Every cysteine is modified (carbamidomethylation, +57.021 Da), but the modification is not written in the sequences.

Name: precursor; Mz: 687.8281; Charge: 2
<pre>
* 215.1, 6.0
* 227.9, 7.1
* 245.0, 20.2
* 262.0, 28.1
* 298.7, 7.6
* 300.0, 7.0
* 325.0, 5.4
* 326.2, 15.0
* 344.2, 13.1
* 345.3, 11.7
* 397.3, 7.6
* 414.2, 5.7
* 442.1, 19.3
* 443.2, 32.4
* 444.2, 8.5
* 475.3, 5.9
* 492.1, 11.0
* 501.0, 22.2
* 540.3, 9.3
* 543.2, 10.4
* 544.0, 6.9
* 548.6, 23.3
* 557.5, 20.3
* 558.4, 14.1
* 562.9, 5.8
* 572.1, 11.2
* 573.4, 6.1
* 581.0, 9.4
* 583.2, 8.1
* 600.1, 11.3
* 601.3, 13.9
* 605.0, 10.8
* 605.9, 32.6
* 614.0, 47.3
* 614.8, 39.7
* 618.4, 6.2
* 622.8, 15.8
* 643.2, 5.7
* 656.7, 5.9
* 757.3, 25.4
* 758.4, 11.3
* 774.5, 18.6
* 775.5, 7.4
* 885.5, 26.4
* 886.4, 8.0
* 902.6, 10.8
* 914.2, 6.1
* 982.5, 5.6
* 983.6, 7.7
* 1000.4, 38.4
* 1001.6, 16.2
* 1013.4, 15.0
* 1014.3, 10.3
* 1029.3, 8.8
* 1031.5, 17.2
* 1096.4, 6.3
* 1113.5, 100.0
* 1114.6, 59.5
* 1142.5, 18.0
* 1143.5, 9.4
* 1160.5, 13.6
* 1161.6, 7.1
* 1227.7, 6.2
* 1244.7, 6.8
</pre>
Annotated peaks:
- 1113.5: b9
- 1114.6: b9 isotope
- 614.8: b10++
- 1000.4: b8
- 443.2: b7++
- 262.0: y2
- 885.5: b7
- 757.3: b6
- 557.5: b9++
- 774.5: y6
- 1142.5: y9-H2O
- 1031.5: y8
- 1001.6: b8 isotope
- 326.2: b3-H2O
- 1013.4: y8-H2O
- 601.3: b5
- 1160.5: y9
- 344.2: b3
- 600.1: y5-H2O
- 758.4: b6 isotope
- 902.6: y7
- 1014.3: y8-H2O isotope
- 581.0: y9++
- 1143.5: y9-H2O isotope
- 583.2: b5-H2O
- 886.4: b7 isotope
- 983.6: b8-NH3
- 775.5: y6 isotope
- 1161.6: y9 isotope
- 1244.7: y10-NH3
- 1096.4: b9-NH3
- 1227.7: b10
- 618.4: y5
- 573.4: a5
- 215.1: b2
- 982.5: b8-H2O
Sequence: ITEEQRQDINE
Chance of being right: 99%
PTMs: none
Calculated mass: 1373.6423 Da
Mass error: -0.5 ppm
Cleavages seen: 9 of 10
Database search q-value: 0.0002
Species: Schizosaccharomyces pombe
Observed mass: 1373.642 Da
Residues whose order the peaks leave open: I1-T2

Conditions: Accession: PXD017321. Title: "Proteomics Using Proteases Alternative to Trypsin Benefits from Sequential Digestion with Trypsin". Source organism: Schizosaccharomyces pombe OY26. Sample details: strain: oy26; material: whole cell lysate; extract: in-gel digest with GluC. Peptides were generated by digestion with Glu-C. Instrument used: LTQ Orbitrap Elite. Fragmentation used: CID. MS2 resolution: low (0.5 m/z tolerance).